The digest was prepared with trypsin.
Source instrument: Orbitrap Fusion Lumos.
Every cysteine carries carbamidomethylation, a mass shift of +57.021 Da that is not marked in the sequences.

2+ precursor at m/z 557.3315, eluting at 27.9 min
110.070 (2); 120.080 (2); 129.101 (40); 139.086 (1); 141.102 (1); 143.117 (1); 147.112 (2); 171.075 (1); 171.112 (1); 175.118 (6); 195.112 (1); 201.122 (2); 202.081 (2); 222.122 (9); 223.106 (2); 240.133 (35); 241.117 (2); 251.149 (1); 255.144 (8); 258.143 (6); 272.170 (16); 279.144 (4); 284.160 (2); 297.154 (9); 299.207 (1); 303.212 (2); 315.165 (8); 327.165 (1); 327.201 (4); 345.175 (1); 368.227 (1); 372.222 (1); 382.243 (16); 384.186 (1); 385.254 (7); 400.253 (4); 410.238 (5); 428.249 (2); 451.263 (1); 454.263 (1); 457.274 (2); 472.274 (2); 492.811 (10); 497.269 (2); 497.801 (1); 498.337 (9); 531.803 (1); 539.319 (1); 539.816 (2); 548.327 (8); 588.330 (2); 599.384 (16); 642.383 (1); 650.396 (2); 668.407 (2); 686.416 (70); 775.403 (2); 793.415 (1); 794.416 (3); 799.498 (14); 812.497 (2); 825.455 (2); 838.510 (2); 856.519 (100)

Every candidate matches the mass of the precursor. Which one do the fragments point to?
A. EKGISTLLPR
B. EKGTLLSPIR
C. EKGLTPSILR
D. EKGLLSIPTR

Pick A, EKGISTLLPR.

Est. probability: 99%
Assignments:
856.519,y8
686.416,y6
240.133,b2-18
272.170,y2
599.384,y5
799.498,y7
492.811,y9^2
297.154,b3-18
498.337,y4
255.144,y2-17
548.327,precursor-18^2
315.165,b3
385.254,y3
258.143,b2
175.118,y1
410.238,b4-18
400.253,y7^2
668.407,y6-18
428.249,b4
241.117,b2-17
838.510,y8-18
497.269,b5-18
201.122,int IS
368.227,y3-17
143.117,int GI-28
299.207,int KGI
171.112,int GI